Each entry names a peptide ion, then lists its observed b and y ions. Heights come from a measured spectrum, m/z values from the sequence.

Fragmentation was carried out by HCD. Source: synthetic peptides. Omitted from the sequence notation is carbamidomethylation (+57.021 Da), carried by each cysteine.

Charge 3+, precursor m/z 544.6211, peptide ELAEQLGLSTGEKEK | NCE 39
147.113 14 y1
243.134 16 b2
276.155 18 y2
314.171 3 b3
346.185 9 y6++
389.701 14 y7++
404.250 32 y3
443.214 2 b4
446.243 3 y8++
474.753 14 y9++
531.295 9 y10++
533.293 9 y4
571.272 2 b5
590.314 49 y5
659.846 2 y12++
691.362 46 y6
743.375 6 b14++
778.394 100 y7
891.478 16 y8
948.500 84 y9
1061.584 29 y10
1189.642 2 y11

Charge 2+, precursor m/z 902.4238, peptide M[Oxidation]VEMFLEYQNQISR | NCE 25
175.119 10 y1
247.111 46 b2
262.151 33 y2
375.235 16 y3
376.154 75 b3
503.294 9 y4
507.194 38 b4
617.337 36 y5
654.263 32 b5
745.395 37 y6
767.347 22 b6
779.372 3 y12++
896.389 18 b7
908.458 79 y7
1037.501 100 y8
1059.453 12 b8
1150.585 92 y9
1187.511 6 b9
1297.654 72 y10
1301.554 3 b10
1428.694 51 y11
1542.697 7 b12
1557.737 38 y12

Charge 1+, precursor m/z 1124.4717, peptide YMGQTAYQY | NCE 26
295.111 18 b2
310.140 28 y2
352.133 7 b3
473.203 30 y3
480.191 36 b4
544.240 6 y4
581.239 41 b5
645.288 22 y5
652.276 100 b6
815.339 75 b7
830.368 17 y7
943.398 66 b8
961.408 5 y8

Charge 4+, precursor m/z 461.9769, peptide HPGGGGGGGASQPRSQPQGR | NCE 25
229.130 3 y4++
235.119 5 b2
260.617 7 b7++
289.128 12 b8++
317.638 9 b9++
353.157 7 b10++
396.673 3 b11++
406.183 4 b5
442.560 3 y13+++
457.252 6 y4
463.252 100 y8++
520.226 14 b7
527.281 21 y9++
570.797 97 y10++
577.248 11 b8
606.316 18 y11++
634.269 33 b9
634.826 19 y12++
663.337 7 y13++
705.306 13 b10

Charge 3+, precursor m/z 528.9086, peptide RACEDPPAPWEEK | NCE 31
147.113 12 y1
194.592 1 b3++
228.146 1 b2
259.113 2 b4++
276.155 5 y2
316.626 4 b5++
344.669 11 y5++
365.153 15 b6++
388.176 10 b3
405.198 4 y3
428.714 6 y7++
477.240 26 y8++
517.219 13 b4
591.277 6 y4
632.246 100 b5
688.330 50 y5
729.298 25 b6
759.367 13 y6
856.420 35 y7
897.388 6 b8
953.473 8 y8

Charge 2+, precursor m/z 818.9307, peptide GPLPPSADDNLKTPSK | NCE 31
147.113 3 y1
155.081 18 b2
234.145 3 y2
268.166 5 b3
331.198 22 y3
365.218 2 b4
432.245 8 y4
560.340 2 y5
588.299 2 y11++
620.340 1 b7
636.825 13 y12++
673.424 1 y6
685.352 100 y13++
741.894 1 y14++
787.467 3 y7
902.494 2 y8
1017.521 2 y9
1077.521 1 b11
1088.558 2 y10
1175.590 4 y11
1272.643 13 y12
1306.664 1 b13
1369.696 12 y13
1482.780 2 y14

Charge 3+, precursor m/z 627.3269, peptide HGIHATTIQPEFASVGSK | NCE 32
147.113 29 y1
195.088 4 b2
223.119 6 b4++
234.145 7 y2
258.638 6 b5++
291.166 12 y3
309.161 18 b6++
348.190 8 y7++
359.685 39 b7++
390.235 10 y4
416.227 8 b8++
461.237 31 y9++
477.267 19 y5
480.257 23 b9++
516.268 26 b5
548.304 17 y6
617.315 8 b6
695.372 34 y7
718.363 23 b7
718.375 23 y14++
824.415 20 y8
831.447 18 b8
921.468 100 y9
959.506 13 b9
1049.526 7 y10

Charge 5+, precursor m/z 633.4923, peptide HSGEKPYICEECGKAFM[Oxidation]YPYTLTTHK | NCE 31
147.113 25 y1
225.098 6 b2
243.637 4 y4++
284.172 38 y2
300.179 6 y5++
350.703 9 y6++
358.168 5 b9+++
385.219 25 y3
456.732 3 b8++
480.761 24 y8++
486.267 61 y4
536.748 7 b9++
539.257 3 b5
562.293 6 y9++
582.924 11 b15+++
599.351 54 y5
601.269 8 b10++
631.947 47 b16+++
665.790 6 b11++
680.959 21 b17+++
700.399 100 y6
735.313 22 b18+++
863.462 33 y7
960.515 29 y8
1102.466 5 b18++